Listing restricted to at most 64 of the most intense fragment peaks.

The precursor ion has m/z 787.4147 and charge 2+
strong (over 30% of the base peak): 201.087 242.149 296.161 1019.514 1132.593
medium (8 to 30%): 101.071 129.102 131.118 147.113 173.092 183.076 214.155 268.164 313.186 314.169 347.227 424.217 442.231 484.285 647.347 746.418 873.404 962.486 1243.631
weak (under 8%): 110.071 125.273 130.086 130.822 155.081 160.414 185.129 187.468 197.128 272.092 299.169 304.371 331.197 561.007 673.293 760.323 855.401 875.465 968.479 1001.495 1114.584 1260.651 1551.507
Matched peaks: 101.071 is imm. Q; 110.071 is imm. H; 129.102 is y1-18; 130.086 is y1-17; 147.113 is y1; 173.092 is a2; 183.076 is b2-18; 185.129 is internal AL; 201.087 is b2; 214.155 is internal LQ-28; 242.149 is internal LQ; 296.161 is b3-18; 299.169 is internal QIG; 313.186 is internal ALQ; 314.169 is b3; 347.227 is y3; 424.217 is b4-18; 442.231 is b4; 484.285 is y4; 647.347 is y5; 746.418 is y6; 875.465 is y7; 962.486 is y8; 1001.495 is y9-18; 1019.514 is y9; 1114.584 is y10-18; 1132.593 is y10; 1243.631 is y11-17; 1260.651 is y11
Possible peptides:
- EALQIGSEVYHSLK (prob. 0.99)
Elemental formula: C70H112N18O23 | Calculated monoisotopic mass: 1572.8148 Da | Error: +0.0 ppm | Cleavages seen: 11 of 13 | Precursor neutral mass: 1572.815 Da | Residues whose order the peaks leave open: E1-A2, S12-L13

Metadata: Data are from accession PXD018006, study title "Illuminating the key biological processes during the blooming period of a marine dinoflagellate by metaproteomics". Source organism: Prorocentrum donghaiense. Protease used: trypsin. Instrument and fragmentation method: Q Exactive HF, HCD.